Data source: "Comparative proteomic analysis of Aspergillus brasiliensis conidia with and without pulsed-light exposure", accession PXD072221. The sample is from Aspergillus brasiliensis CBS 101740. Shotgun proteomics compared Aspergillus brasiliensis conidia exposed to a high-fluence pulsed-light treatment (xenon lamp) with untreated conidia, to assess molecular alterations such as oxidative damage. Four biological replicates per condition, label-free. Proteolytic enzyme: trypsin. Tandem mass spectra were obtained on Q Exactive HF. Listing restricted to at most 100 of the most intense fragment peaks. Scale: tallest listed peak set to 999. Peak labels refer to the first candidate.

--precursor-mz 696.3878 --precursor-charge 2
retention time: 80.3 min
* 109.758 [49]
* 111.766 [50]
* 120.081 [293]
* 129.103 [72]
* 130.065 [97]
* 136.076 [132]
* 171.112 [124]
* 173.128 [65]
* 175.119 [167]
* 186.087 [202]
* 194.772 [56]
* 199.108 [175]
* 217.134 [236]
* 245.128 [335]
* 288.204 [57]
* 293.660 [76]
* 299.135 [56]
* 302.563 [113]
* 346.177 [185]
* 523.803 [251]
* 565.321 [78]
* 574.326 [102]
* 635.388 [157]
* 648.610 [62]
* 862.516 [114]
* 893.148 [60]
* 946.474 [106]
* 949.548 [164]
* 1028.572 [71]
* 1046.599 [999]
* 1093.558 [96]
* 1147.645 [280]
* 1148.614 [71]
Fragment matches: 175.12 (y1+ +R); 288.20 (y2+ +L); 635.39 (y5+ +SFL); 862.52 (y7+ +NL); 949.55 (y8+ +S); 1046.60 (y9+ +P); 523.80 (y9++); 1147.65 (y10+ +T); 574.33 (y10++); 245.13 (b2+ +FP); 346.18 (b3+ +T); 565.32 (y10-H2O++); 217.13 (a2+); 171.11 (int PT-CO); 199.11 (int PT); 299.14 (int PSN); 120.08 (imm(F))
Best hit: FPTPSNLSFLLR (near certain)
Modified residues: none; Chemical formula: C66H102N16O17; Theoretical neutral mass: 1390.7609 Da; Intensity explained: 73%; Cleavages seen: 7 of 11; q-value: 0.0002; Protein: Spermatogenesis-associated protein 20-like TRX domain-containing protein (ASPBRDRAFT_194611, A0A1L9UPU2); Residues: 236-247; Species: Aspergillus brasiliensis; Observed mass: 1390.761 Da; Order taken from the database: F1-P2, N6-L7, S8-L10